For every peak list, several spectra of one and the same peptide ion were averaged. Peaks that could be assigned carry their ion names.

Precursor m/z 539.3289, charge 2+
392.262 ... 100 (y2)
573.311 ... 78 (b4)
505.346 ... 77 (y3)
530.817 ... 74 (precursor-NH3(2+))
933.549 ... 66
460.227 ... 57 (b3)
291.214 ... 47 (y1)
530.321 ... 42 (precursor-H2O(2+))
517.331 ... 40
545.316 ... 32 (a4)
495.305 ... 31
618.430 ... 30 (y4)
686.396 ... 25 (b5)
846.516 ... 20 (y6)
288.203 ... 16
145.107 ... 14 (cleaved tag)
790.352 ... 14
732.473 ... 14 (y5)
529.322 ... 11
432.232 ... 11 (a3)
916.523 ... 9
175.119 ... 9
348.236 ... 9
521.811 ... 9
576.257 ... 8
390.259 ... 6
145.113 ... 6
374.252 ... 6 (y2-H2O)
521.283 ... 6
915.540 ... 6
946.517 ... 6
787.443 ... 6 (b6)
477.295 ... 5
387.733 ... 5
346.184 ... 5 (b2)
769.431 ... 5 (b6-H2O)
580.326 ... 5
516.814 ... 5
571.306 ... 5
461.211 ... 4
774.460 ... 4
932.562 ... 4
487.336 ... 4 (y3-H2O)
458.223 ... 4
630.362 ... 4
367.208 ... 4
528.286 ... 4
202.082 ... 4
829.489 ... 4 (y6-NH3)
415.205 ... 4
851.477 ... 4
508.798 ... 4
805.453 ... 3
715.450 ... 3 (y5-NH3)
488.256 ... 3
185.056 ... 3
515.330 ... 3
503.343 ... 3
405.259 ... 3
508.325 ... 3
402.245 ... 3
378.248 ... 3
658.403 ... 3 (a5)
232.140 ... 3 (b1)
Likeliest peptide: [iTRAQ4plex]-SNNLITK[iTRAQ4plex]
How sure: confident, 99%
Other contenders: none found
Modifications: an iTRAQ 4-plex tag on the N-terminus and an iTRAQ 4-plex tag on K7
Calculated mass: 1076.6433 Da
Intensity explained: 65%
Bonds covered: 6 of 6
Source protein: Putative amino acid transporter AAT1 (AAT1, C6KTD0)
Position in protein: 105-111
Stretches of unproven order: none

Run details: organism=Plasmodium falciparum. Tandem mass spectra were obtained by HCD.